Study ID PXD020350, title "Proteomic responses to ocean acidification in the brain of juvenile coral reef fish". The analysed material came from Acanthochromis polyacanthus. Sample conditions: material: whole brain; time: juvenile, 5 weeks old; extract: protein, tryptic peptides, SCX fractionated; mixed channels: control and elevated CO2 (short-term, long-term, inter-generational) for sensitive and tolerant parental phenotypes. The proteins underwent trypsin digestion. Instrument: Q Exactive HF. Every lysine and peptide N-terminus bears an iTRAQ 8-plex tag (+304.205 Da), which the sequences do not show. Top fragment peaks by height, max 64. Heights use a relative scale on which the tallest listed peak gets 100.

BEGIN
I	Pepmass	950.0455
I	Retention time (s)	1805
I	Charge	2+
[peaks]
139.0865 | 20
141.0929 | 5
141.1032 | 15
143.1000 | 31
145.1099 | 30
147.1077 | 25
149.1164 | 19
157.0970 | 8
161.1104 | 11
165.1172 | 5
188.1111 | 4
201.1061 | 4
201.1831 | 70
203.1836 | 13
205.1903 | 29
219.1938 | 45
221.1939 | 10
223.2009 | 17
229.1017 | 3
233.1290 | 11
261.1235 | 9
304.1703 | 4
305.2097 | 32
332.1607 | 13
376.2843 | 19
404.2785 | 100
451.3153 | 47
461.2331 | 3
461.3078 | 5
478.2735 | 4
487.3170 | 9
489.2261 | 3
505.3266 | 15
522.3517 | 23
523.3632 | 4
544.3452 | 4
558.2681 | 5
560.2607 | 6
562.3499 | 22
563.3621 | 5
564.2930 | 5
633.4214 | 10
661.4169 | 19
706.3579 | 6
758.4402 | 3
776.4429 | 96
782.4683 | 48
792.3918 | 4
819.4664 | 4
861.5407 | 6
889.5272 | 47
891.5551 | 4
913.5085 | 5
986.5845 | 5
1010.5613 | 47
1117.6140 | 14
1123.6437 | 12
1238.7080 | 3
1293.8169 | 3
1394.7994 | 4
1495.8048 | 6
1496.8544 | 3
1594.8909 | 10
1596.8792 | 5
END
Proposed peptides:
* VTGVDIPMPYAK: 0.99
Modified residues: only the fixed ones; Calculated monoisotopic mass: 1898.0797 Da; Precursor mass error: -1.7 ppm; Matched intensity: 58%; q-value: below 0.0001; Measured neutral mass: 1898.076 Da; Order not fixed by the main ion series: P9-Y10
Identified fragments: GV internal 157.0970; PM-CO internal 201.1061; PM internal 229.1017; PY-CO internal 233.1290; PY internal 261.1235; intact tag 305.2097; PYA internal 332.1607; a1 376.2843; b1 404.2785; y1 451.3153; b2-H2O 487.3170; b2 505.3266; y2 522.3517; b3 562.3499; a4 633.4214; b4 661.4169; b5 776.4429; y4 782.4683; b6 889.5272; y5 913.5085; b7 986.5845; y6 1010.5613; b8 1117.6140; y7 1123.6437; y11 1495.8048